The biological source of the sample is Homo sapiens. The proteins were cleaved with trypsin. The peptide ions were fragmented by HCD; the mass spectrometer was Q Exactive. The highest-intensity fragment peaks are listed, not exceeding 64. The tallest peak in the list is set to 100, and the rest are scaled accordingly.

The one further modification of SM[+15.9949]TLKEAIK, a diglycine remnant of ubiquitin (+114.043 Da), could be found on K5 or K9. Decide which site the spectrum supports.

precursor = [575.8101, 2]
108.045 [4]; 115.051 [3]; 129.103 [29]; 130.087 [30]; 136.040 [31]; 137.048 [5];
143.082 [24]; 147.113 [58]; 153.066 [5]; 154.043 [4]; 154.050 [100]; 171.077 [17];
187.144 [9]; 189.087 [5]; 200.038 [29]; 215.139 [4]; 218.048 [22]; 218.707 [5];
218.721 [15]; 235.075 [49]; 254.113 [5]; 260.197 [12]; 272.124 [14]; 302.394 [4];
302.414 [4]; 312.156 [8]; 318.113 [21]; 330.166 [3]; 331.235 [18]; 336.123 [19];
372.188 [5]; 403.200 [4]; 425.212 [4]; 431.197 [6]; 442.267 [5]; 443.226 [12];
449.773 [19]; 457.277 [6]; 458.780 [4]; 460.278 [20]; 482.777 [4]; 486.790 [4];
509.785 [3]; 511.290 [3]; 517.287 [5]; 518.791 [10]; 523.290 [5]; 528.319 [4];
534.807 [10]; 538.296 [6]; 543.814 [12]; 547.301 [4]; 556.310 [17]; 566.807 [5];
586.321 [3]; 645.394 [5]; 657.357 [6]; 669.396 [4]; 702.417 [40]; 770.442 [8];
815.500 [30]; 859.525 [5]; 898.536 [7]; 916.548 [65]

The modification is on K5: SM[+15.9949]TLK[+114.0429]EAIK. Agreement with y1 at 147.113, y3 at 331.235 and y4 at 460.278 is found for K5 but not for K9.

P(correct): 0.99
Fragment annotation: y1-H2O at 129.103, y1-NH3 at 130.087, y1 at 147.113, b2-CH4SO at 171.077, int(TL-CO) at 187.144, int(TL) at 215.139, b2 at 235.075, y2 at 260.197, b3-CH4SO at 272.124, b3-H2O at 318.113, y3 at 331.235, b3 at 336.123, int(K[+114.0429]E) at 372.188, int(K[+114.0429]EA-H2O) at 425.212, b4-H2O at 431.197, y4-H2O at 442.267, int(K[+114.0429]EA) at 443.226, y7-H2O 2+ at 449.773, int(TLK[+114.0429]) at 457.277, y7 2+ at 458.780, y4 at 460.278, y8-H2O 2+ at 523.290, p-CH4SO 2+ at 543.814, int(LK[+114.0429]EA) at 556.310, p-H2O 2+ at 566.807, int(TLK[+114.0429]E) at 586.321, y5 at 702.417, y6 at 815.500, y7-H2O at 898.536, y7 at 916.548